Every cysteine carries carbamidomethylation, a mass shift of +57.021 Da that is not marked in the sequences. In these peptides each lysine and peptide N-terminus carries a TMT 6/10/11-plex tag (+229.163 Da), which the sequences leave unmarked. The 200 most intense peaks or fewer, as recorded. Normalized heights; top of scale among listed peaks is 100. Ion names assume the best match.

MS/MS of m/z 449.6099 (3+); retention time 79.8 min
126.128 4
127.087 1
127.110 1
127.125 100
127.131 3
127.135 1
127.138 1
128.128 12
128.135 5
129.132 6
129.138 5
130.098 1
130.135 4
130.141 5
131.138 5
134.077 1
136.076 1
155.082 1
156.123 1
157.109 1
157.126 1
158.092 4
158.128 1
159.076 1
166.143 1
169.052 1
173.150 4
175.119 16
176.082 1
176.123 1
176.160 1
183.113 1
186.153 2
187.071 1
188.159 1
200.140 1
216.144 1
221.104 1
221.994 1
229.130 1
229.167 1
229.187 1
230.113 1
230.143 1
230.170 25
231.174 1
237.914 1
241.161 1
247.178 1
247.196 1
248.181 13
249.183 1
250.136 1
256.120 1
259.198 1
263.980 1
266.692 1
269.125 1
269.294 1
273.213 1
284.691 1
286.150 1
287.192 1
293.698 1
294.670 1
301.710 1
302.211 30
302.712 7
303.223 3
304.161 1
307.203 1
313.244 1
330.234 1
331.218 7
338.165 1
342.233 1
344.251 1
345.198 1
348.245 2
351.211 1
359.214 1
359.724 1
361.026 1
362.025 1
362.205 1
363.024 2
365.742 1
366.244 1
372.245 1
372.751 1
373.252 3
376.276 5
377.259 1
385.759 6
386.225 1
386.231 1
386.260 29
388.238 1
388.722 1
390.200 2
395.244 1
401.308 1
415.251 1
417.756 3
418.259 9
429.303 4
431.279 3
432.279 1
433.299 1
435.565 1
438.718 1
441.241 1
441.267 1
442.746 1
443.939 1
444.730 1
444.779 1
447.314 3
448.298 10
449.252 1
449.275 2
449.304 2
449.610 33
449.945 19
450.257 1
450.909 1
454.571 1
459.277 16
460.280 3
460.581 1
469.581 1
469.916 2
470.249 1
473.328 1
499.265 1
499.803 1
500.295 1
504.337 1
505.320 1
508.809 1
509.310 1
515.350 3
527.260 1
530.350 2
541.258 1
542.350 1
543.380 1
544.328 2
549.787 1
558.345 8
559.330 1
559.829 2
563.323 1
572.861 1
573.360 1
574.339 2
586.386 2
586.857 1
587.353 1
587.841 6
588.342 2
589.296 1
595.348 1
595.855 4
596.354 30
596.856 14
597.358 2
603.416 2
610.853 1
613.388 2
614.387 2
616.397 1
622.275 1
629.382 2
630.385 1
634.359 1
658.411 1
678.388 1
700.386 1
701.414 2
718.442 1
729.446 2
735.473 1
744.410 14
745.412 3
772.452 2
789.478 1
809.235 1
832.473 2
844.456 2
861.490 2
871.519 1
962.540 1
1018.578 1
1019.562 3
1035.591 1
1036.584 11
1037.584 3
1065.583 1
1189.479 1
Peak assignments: 175.119 (y1 +R); 266.692 (y2++ +K); 603.416 (y3 +A); 302.211 (y3++); 718.442 (y4 +D); 359.724 (y4++); 789.478 (y5 +A); 395.244 (y5++); 444.779 (y6++ +V); 508.809 (y7++ +Q); 331.218 (b1 +T); 459.277 (b2 +Q); 558.345 (b3 +V); 629.382 (b4 +A); 744.410 (b5 +D); 586.857 (b7++ +AK); 157.109 (y1-H2O); 158.092 (y1-NH3); 515.350 (y2-NH3); 586.386 (y3-NH3); 293.698 (y3-NH3++); 701.414 (y4-NH3); 351.211 (y4-NH3++); 772.452 (y5-NH3); 871.519 (y6-NH3); 499.803 (y7-H2O++); 500.295 (y7-NH3++); 441.267 (b2-H2O); 303.223 (a1); 431.279 (a2); 530.350 (a3); 443.939 (precursor-NH3+++); 449.610 (precursor+++); 544.328 (int. DAK); 230.170 (tag ion); 126.128 (reporter ion); 127.125 (reporter ion); 127.131 (reporter ion); 127.135 (reporter ion); 127.138 (reporter ion); 128.128 (reporter ion); 128.135 (reporter ion); 129.132 (reporter ion); 129.138 (reporter ion); 130.135 (reporter ion); 130.141 (reporter ion); 131.138 (reporter ion); 176.123 (y1 iso1); 231.174 (tag ion iso1); 302.712 (y3++ iso1); 432.279 (a2 iso1); 449.945 (precursor+++ iso1); 460.280 (b2 iso1); 509.310 (y7++ iso1); 630.385 (b4 iso1); 745.412 (b5 iso1)
First choice: TQVADAKR (prob. 99%)
Elemental formula: C52[13C]8H105N15[15N]2O17; Monoisotopic mass: 1345.8083 Da; Precursor error: -0.4 ppm; Backbone bonds with an ion: 7 of 7; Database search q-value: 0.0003; Species: Homo sapiens

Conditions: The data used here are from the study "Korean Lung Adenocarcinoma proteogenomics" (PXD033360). Sample from Homo sapiens. Conditions of this sample: material: lung tissue; clinical group: never-smoker lung adenocarcinoma without EGFR or ALK alteration; extract: tryptic peptides, high-pH reversed-phase fraction, global proteome; fraction: 22. Cleaved with trypsin. Fragmentation: HCD; instrument: Q Exactive.